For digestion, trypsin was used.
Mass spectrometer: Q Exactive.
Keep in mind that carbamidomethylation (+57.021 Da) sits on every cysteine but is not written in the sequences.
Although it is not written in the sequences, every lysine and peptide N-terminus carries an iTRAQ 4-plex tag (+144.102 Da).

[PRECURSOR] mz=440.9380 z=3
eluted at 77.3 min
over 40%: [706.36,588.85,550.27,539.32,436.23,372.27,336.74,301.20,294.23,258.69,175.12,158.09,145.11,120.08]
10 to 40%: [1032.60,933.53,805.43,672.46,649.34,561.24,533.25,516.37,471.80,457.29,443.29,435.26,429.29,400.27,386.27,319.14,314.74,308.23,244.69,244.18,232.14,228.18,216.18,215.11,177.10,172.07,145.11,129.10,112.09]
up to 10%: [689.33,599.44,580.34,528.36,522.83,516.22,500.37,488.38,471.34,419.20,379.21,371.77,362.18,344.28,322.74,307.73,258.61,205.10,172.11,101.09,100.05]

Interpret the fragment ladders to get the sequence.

Precursor (3+) at m/z 440.9380: neutral mass 1319.792 Da.

y series read C-terminus first; origin at water plus a proton (19.018):
y1 175.12: +156.10 = R
y2 232.14: +57.02 = G
y3 379.21: +147.07 = F
y4 436.23: +57.02 = G
y5 550.27: +114.04 = N
y6 649.34: +99.07 = V
y7 706.36: +57.02 = G
y8 805.43: +99.07 = V
Delta (MH+ - last y): 515.37 = maybe K(+144.10) + V, after taking off the terminal +144.10; order not shown

b series | from N-terminus | start H+ (1.007):
b1 244.18: +243.17 = V with the terminal +144.10
b2 516.37: +272.19 = K(+144.10)
b? 672.46: +156.09 = maybe R, or G + V; order not shown

Peptide match VKVGVNGFGR; calc. mass 1319.792 Da.

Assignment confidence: firm
Interpreted peaks: y(1) at 175.12 | y(2) at 232.14 | y(3) at 379.21 | y(4) at 436.23 | y(5) at 550.27 | y(6) at 649.34 | y(7) at 706.36 | y(8) at 805.43 | y(9)^2 at 539.32 | b(1) at 244.18 | b(2) at 516.37 | b(2)^2 at 258.69 | b(3)^2 at 308.23 | b(4) at 672.46 | b(4)^2 at 336.74 | b(5)^2 at 386.27 | b(6)^2 at 443.29 | b(7)^2 at 471.80 | y(1)-NH3 at 158.09 | y(2)-NH3 at 215.11 | y(3)-NH3 at 362.18 | y(4)-NH3 at 419.20 | y(5)-NH3 at 533.25 | y(7)-NH3 at 689.33 | a(1) at 216.18 | a(2) at 488.38 | parent-NH3^3 at 435.26 | internal-NG at 172.07 | internal-GF-CO at 177.10 | internal-GF at 205.10 | internal-NGF at 319.14 | internal-KV-CO at 344.28 | internal-KV at 372.27 | internal-KVG at 429.29 | internal-KVGV at 528.36 | R-NH3 immonium at 112.09 | F immonium at 120.08 | whole tag at 145.11